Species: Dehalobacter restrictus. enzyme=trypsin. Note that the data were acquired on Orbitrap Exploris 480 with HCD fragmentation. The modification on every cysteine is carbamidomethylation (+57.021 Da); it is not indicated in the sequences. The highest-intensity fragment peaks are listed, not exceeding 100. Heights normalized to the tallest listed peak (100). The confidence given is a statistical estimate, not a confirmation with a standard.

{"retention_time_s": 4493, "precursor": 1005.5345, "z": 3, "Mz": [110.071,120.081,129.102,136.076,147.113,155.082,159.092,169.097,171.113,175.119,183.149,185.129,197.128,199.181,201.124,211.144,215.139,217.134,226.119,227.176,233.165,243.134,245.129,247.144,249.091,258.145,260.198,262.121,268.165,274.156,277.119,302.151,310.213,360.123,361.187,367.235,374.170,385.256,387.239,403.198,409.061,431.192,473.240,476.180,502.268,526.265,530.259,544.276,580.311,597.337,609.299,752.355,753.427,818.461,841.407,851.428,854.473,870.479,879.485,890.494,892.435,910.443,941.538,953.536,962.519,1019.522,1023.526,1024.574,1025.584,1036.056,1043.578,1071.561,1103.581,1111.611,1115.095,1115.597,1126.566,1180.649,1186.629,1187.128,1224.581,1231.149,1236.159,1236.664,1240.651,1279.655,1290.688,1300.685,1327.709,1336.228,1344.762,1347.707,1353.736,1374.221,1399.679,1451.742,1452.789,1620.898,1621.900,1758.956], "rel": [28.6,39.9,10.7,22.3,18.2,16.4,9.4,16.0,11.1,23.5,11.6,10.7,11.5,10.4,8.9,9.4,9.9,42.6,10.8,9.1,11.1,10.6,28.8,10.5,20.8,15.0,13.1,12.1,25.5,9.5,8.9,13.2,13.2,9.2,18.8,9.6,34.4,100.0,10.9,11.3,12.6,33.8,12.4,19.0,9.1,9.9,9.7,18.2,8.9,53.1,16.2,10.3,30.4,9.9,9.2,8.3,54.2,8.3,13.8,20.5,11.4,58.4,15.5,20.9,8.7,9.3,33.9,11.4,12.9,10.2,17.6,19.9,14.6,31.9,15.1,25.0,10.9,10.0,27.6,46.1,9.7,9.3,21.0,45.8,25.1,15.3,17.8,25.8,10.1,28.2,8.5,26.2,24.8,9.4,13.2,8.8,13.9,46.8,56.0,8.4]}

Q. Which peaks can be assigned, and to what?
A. 110.071 (H immonium) | 120.081 (F immonium) | 171.113 (b2) | 175.119 (y1) | 258.145 (SAV internal) | 268.165 (b3) | 302.151 (GPF internal) | 374.170 (PFE internal) | 385.256 (y3) | 431.192 (GPFE internal) | 473.240 (PFEV internal) | 526.265 (b5-H2O) | 544.276 (b5) | 580.311 (y5-NH3) | 597.337 (y5) | 753.427 (y7) | 854.473 (y8) | 870.479 (y17-H2O++) | 879.485 (y17++) | 953.536 (y9) | 1024.574 (y10) | 1025.584 (y10 M+1) | 1036.056 (y20++) | 1111.611 (y11) | 1115.095 (y22++) | 1115.597 (y22++ M+1) | 1186.629 (y23++) | 1187.128 (y23++ M+1) | 1236.159 (y24++) | 1236.664 (y24++ M+1) | 1240.651 (y12) | 1300.685 (y25++) | 1353.736 (y13) | 1374.221 (y26++) | 1452.789 (y14) | 1620.898 (y16) | 1621.900 (y16 M+1)

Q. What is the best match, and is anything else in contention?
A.
* IGPFEVE[+14.0157]SALAEHPAVLESAVTGVPDPIR - fairly high

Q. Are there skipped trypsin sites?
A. None present.

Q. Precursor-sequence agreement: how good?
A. Compared with the calculated m/z (1005.5326), the error amounts to +1.9 ppm.